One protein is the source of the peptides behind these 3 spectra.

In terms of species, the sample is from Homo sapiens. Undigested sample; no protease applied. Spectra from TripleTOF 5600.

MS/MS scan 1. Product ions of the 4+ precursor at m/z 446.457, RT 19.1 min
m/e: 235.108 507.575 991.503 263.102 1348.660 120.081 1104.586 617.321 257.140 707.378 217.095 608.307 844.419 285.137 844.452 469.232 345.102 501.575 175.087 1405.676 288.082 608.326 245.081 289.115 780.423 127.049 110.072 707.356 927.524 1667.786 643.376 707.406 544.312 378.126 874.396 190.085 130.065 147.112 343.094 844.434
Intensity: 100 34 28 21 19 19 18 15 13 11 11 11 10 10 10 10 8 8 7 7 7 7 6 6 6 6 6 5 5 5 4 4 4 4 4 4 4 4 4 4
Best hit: DFDGDEIFHVDM(+15.99)AKK, confident
Peak identities: 110.07 [Imm-H] | 120.08 [Imm-F] | 147.11 [y1] | 235.11 [a2] | 245.08 [internal-DE] | 257.14 [internal-FH-CO] | 263.10 [b2] | 285.14 [internal-FH] | 288.08 [internal-DGD] | 378.13 [b3] | 469.23 [y12³⁺] | 507.58 [y13³⁺] | 544.31 [y5-CH4SO] | 608.31 [y5] | 617.32 [y10²⁺] | 643.38 [y6-CH4SO] | 707.38 [y6] | 844.43 [y7] | 991.50 [y8] | 1104.59 [y9] | 1348.66 [y11] | 1405.68 [y12] | 1667.79 [y14]

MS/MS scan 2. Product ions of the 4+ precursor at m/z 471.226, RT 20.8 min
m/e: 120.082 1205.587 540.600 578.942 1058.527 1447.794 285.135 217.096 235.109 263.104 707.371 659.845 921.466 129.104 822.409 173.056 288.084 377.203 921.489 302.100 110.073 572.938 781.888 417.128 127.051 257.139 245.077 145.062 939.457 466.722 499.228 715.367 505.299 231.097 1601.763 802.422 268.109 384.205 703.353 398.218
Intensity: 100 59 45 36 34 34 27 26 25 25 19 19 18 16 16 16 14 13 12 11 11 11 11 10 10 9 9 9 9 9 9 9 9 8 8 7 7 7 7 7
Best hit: FDGDEIFHVDMAKKET, confident
Peak identities: 110.07 [Imm-H] | 120.08 [Imm-F] | 145.06 [internal-DG-CO] | 173.06 [internal-DG] | 231.10 [y2-H2O] | 235.11 [a2] | 245.08 [internal-DE] | 257.14 [internal-FH-CO] | 263.10 [b2] | 285.14 [internal-FH] | 288.08 [internal-DGD] | 302.10 [internal-GDE] | 377.20 [y3] | 384.21 [internal-FHV] | 398.22 [internal-IFH] | 417.13 [b4-H2O] | 466.72 [precursor-H2O⁴⁺] | 499.23 [internal-FHVD] | 505.30 [y4] | 540.60 [y14³⁺] | 578.94 [y15³⁺] | 659.85 [y11²⁺] | 707.37 [y6] | 715.37 [y12-H2O²⁺] | 781.89 [y13²⁺] | 822.41 [y7] | 921.47 [y8] | 1058.53 [y9] | 1205.59 [y10] | 1601.76 [y14-H2O]

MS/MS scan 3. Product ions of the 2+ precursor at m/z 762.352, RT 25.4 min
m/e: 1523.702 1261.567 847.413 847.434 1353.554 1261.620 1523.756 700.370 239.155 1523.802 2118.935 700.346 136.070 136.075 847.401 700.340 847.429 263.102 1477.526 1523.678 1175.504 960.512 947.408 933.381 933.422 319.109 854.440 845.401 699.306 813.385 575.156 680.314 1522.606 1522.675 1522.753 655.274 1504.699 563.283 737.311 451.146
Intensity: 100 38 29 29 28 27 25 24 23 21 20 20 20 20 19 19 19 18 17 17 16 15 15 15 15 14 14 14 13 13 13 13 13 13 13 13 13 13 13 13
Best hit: FDGDEIFHVDMAK, confident
Peak identities: 263.10 [b2] | 563.28 [y5] | 700.35 [y6] | 847.41 [y7] | 960.51 [y8] | 1175.50 [b10] | 1261.57 [y11] | 1523.68 [precursor]

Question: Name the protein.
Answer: HLA class II histocompatibility antigen, DR alpha chain (HLA-DRA, P01903).

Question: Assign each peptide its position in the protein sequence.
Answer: DFDGDEIFHVDMAKK (50-64), FDGDEIFHVDMAK (51-63), FDGDEIFHVDMAKKET (51-66).

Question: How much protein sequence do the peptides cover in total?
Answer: Of the 254 residues in the protein, the peptides cover 17, or 7%.